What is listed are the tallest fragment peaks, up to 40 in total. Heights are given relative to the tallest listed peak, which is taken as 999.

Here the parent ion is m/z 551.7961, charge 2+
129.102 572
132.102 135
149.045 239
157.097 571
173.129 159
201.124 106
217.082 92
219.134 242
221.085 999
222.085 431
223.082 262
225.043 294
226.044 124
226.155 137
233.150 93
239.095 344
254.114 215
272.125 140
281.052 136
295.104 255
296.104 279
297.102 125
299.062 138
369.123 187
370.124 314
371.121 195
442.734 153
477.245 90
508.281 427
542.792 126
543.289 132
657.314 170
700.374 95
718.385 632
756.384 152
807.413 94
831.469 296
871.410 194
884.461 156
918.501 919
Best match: SPSINRQTSI
Estimated probability: 0.99
Chemical formula: C45H79N15O17
Matched intensity: 43%
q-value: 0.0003
From protein: Rab5 GDP/GTP exchange factor (RABGEF1, Q9UJ41)
Protein positions: 124-133
Organism: Homo sapiens
Observed mass: 1101.578 Da
Order not fixed by the main ion series: N5-T8
Labelled peaks: 132.102 y1, 157.097 a2, 201.124 y2-H2O, 219.134 y2, 254.114 b3-H2O, 272.125 b3, 442.734 b8++, 477.245 b9-H2O++, 508.281 y9++, 542.792 p-H2O++, 543.289 p-NH3++, 700.374 y6-H2O, 718.385 y6, 831.469 y7, 884.461 b8, 918.501 y8

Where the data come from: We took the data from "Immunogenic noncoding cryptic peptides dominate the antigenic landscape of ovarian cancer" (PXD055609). The biological material was derived from Homo sapiens. Sample conditions: clinical group: metastatic ovarian cancer; extract: HLA class I immunopeptidome. Protease digestion: not performed. Note that the data were acquired on Orbitrap Eclipse with HCD fragmentation.